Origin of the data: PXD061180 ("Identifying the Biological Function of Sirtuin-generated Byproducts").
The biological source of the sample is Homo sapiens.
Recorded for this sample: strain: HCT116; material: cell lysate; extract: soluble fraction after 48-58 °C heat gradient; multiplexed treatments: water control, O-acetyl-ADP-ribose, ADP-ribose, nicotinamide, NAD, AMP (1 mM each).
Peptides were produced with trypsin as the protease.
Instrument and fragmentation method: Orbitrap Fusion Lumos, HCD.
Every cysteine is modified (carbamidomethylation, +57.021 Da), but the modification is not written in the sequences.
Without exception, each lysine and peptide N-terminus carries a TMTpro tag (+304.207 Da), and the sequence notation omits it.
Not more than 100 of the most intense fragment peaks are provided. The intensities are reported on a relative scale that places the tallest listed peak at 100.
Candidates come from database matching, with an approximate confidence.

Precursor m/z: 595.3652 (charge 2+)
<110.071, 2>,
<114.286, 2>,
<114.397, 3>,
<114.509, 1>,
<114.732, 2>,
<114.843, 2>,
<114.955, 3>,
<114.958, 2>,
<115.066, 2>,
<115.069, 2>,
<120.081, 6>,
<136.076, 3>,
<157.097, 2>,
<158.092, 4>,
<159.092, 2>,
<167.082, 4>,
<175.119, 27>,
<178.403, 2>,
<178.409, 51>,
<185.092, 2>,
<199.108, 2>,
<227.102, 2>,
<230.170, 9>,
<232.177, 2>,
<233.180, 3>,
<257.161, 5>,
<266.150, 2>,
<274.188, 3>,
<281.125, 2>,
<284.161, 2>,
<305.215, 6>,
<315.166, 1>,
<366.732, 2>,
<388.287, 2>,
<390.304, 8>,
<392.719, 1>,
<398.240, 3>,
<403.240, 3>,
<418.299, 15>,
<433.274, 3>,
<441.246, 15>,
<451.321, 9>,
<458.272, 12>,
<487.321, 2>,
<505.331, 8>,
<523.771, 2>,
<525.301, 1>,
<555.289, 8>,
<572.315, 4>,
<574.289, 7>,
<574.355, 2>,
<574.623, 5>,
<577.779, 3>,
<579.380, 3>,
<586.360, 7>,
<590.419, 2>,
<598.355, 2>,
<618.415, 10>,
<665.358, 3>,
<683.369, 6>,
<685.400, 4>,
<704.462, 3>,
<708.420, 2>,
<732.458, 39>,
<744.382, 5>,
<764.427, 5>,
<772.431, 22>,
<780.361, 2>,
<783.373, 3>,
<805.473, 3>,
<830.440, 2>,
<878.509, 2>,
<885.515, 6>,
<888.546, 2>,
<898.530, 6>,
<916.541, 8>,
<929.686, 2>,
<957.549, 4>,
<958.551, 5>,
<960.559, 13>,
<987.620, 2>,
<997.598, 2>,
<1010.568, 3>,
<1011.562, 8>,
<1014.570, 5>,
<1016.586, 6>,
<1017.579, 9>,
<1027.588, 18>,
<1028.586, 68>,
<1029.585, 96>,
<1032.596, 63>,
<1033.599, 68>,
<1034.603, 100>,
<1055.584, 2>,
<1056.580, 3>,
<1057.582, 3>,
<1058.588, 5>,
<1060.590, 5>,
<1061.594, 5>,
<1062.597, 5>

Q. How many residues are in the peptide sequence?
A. Residues: 8.

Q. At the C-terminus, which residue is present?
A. R = arginine.

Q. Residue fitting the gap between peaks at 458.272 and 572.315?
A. A gap of 114.043 fits asparagine (N), residue mass 114.043.

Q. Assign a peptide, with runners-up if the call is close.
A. ISLNPSVR
Assignment confidence: confident

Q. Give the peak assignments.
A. 158.092 (y1-NH3), 175.119 (y1), 257.161 (y2-NH3), 266.150 (PSV-H2O internal), 274.188 (y2), 284.161 (PSV internal), 305.215 (tag ion), 315.166 (SLN internal), 390.304 (a1), 418.299 (b1), 441.246 (y4-NH3), 458.272 (y4), 487.321 (b2-H2O), 505.331 (b2), 555.289 (y5-NH3), 572.315 (y5), 586.360 (precursor-H2O²⁺), 590.419 (a3), 618.415 (b3), 685.400 (y6), 704.462 (a4), 732.458 (b4), 772.431 (y7), 888.546 (a6), 898.530 (b6-H2O), 916.541 (b6), 997.598 (b7-H2O)

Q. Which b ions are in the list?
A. b1, b2, b3, b4 and b6.